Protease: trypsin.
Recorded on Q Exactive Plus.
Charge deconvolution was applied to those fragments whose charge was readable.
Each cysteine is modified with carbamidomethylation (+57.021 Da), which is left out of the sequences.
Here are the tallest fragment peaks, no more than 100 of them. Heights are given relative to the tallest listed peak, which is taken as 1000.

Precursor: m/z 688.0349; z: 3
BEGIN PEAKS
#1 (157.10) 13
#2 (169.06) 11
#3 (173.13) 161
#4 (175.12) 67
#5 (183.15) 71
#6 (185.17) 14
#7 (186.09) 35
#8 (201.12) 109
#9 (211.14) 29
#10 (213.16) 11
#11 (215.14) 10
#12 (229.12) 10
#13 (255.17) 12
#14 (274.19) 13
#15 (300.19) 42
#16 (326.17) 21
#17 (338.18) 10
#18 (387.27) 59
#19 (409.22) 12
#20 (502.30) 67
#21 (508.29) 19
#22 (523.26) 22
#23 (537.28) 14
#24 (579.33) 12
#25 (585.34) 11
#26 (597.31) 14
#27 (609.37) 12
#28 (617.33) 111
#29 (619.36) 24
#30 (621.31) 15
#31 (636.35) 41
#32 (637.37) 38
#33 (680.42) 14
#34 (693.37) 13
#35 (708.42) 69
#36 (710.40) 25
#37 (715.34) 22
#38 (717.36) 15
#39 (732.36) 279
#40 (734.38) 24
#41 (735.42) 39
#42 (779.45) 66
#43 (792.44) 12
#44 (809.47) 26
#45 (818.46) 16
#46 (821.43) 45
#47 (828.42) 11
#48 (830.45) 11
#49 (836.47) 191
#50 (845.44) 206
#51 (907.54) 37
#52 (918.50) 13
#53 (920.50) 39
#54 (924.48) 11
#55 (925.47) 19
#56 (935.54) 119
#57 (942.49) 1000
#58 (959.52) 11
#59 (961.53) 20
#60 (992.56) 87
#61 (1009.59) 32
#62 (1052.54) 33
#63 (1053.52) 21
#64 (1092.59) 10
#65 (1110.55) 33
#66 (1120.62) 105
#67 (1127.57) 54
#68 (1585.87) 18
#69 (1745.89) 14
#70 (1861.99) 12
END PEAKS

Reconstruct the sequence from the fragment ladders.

The precursor sits at m/z 688.0349 with charge 3+, so the neutral mass is 2061.083 Da.

The y ladder begins at 19.018 (water plus a proton) and is read from the C-terminus:
y1 175.12: +156.10 = R
y2 274.19: +99.07 = V
y3 387.27: +113.08 = L/I
y4 502.30: +115.03 = D
y5 617.33: +115.03 = D
y6 732.36: +115.03 = D
y7 845.44: +113.08 = L/I
y8 942.49: +97.05 = P
y10 1127.57: +185.08 = tentatively A + N, or G + Q, order unknown
y? 1861.99: +734.42 = a gap, not read here
Final y -> MH+: 200.10 = tentatively L/I + S, or T + V, order unknown

Stepping through the b ions from the N-terminus, beginning from a proton (1.007):
b2 201.12: +200.11 = tentatively L/I + S, or T + V, order unknown
b3 300.19: +99.07 = V
b? 637.37: +337.18 = a gap, not read here
b? 779.45: +142.08 = possibly A + A
b? 836.47: +57.02 = G
b? 935.54: +99.07 = V
b? 992.56: +57.02 = G
b? 1120.62: +128.06 = Q

These steps get as far as <gap 200.11>V<gap 337.18><gap 142.08>GVGQPLDDDLVR, leaving the gaps open. Leu and Ile weigh the same, so both are written L.

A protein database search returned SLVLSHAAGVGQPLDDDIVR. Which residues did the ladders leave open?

The gap of 200.11 is SL, calculated 200.116.
The gap of 337.18 is LSH, calculated 337.175.
The gap of 142.08 is AA, calculated 142.074.
The whole peptide comes to 2061.085 Da, against 2061.083 measured.

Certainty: 99%
Assigned peaks: 175.12 [y1] | 274.19 [y2] | 387.27 [y3] | 502.30 [y4] | 617.33 [y5] | 732.36 [y6] | 845.44 [y7] | 942.49 [y8] | 1127.57 [y10] | 1861.99 [y18] | 201.12 [b2] | 300.19 [b3] | 637.37 [b6] | 779.45 [b8] | 836.47 [b9] | 935.54 [b10] | 992.56 [b11] | 1120.62 [b12] | 828.42 [y7-NH3] | 924.48 [y8-H2O] | 925.47 [y8-NH3] | 1052.54 [y9-H2O] | 1053.52 [y9-NH3] | 1110.55 [y10-NH3] | 1745.89 [y17-NH3] | 619.36 [b6-H2O] | 818.46 [b9-H2O] | 173.13 [a2] | 609.37 [a6] | 907.54 [a10] | 157.10 [int GV] | 183.15 [int PL-CO] | 185.17 [int LV-CO] | 186.09 [int GQ] | 211.14 [int PL] | 213.16 [int LV] | 229.12 [int LD] | 326.17 [int PLD] | 338.18 [int LSH] | 409.22 [int LSHA]